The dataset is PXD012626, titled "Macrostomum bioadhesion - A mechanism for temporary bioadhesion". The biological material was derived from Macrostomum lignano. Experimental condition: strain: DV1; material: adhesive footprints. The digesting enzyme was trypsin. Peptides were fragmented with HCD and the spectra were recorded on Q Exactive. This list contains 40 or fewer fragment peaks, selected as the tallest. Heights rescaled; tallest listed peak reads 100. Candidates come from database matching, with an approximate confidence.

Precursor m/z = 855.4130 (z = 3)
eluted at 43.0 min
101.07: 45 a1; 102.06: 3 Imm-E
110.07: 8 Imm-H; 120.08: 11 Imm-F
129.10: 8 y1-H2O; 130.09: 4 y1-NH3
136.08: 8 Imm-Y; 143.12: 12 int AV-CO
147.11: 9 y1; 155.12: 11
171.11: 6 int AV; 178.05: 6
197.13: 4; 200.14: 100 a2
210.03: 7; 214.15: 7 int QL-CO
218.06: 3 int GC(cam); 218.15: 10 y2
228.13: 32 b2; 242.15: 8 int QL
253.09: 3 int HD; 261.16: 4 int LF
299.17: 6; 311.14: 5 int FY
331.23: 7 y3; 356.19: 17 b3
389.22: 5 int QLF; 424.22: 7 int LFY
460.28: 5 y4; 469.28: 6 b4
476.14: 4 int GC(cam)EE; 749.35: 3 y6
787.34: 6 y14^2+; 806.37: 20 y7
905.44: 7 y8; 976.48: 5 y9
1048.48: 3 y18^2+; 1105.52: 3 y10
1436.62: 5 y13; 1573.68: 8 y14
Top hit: (cam)-AVQLFYLVHDESEAVGC(cam)EELAK, probability 70%; else another sequence or form, probability 30%